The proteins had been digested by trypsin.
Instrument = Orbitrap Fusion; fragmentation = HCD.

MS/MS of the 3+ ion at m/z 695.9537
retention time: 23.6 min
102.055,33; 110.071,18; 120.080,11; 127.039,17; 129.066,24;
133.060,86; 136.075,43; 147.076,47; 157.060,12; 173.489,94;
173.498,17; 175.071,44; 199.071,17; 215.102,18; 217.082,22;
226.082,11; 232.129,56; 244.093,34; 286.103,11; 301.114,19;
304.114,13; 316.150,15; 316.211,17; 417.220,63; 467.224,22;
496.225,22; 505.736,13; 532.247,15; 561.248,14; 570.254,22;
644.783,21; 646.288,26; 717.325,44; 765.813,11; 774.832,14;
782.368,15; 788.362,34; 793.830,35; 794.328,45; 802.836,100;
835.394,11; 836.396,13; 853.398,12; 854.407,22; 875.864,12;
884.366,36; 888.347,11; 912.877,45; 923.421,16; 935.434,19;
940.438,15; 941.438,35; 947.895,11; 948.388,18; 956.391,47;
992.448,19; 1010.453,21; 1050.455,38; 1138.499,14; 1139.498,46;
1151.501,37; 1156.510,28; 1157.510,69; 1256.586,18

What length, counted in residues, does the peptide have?
The peptide is 21 residues long.

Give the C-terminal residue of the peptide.
The residue is arginine (R).

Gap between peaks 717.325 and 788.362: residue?
The separation is 71.037, consistent with alanine (A) at residue mass 71.037.

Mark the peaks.
mz,ion
417.220,y(4)
532.247,y(5)
646.288,y(6)
717.325,y(7)
788.362,y(8)
935.434,y(9)
1050.455,y(10)
1151.501,y(11)
644.783,y(12)^2+
802.836,y(16)^2+
884.366,y(17)^2+
912.877,y(18)^2+
175.071,b(2)
765.813,y(15)-NH3^2+
793.830,y(16)-H2O^2+
794.328,y(16)-NH3^2+
157.060,b(2)-H2O
244.093,b(3)-H2O
301.114,b(4)-H2O
147.076,a(2)
199.071,int TD-H2O
217.082,int TD
110.071,H immonium
120.080,F immonium
136.075,Y immonium

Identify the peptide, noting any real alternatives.
SSSGYGGSDHTDFAANDGGQR - 99%

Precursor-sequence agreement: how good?
The theoretical value, m/z 695.9546, yields a relative error of -1.3 ppm.

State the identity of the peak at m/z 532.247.
The ion observed at m/z 532.247 is y(5). It represents the last 5 residues (DGGQR), charge 1+.